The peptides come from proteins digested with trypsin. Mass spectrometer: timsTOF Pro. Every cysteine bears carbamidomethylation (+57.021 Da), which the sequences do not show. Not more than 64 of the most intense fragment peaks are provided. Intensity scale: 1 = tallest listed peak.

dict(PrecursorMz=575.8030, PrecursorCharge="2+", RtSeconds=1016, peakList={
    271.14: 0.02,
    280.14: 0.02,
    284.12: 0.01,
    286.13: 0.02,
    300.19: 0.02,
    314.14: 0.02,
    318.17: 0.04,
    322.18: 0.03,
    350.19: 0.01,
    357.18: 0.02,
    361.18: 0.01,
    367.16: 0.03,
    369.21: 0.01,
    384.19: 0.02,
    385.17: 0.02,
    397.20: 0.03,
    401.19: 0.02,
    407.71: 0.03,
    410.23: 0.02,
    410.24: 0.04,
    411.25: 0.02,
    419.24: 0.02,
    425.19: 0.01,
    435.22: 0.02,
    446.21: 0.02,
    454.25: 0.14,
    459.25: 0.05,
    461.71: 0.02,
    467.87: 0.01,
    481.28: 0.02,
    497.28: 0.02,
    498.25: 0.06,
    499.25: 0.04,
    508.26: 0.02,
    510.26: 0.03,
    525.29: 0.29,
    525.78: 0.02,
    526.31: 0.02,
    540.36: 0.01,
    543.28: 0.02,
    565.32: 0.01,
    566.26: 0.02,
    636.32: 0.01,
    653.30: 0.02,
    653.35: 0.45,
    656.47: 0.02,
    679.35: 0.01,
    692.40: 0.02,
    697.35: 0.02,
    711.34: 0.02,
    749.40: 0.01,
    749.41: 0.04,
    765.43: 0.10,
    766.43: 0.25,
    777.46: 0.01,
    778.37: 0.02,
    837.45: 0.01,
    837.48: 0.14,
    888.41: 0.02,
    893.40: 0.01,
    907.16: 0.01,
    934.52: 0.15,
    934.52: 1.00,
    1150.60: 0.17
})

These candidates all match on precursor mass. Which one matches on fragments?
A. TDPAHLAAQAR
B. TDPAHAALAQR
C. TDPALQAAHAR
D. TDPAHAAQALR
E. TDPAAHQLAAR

Select C (TDPALQAAHAR). Matched b and y ions: 7 for A, 7 for B, 11 for C, 7 for D and 7 for E.

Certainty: 0.99
Peak labels: int QAA = 271.14, int AAH = 280.14, int DPA = 284.12, b3 = 314.14, a4 = 357.18, b4-H2O = 367.16, b4 = 385.17, int PALQ = 410.24, y8(2+) = 419.24, y4 = 454.25, y9-NH3(2+) = 459.25, int PALQA = 481.28, b5 = 498.25, y5-NH3 = 508.26, y5 = 525.29, y6-NH3 = 636.32, y6 = 653.35, b7-H2O = 679.35, b7 = 697.35, y7-NH3 = 749.41, y7 = 766.43, y8 = 837.48, b9-NH3 = 888.41, y9 = 934.52, prec = 1150.60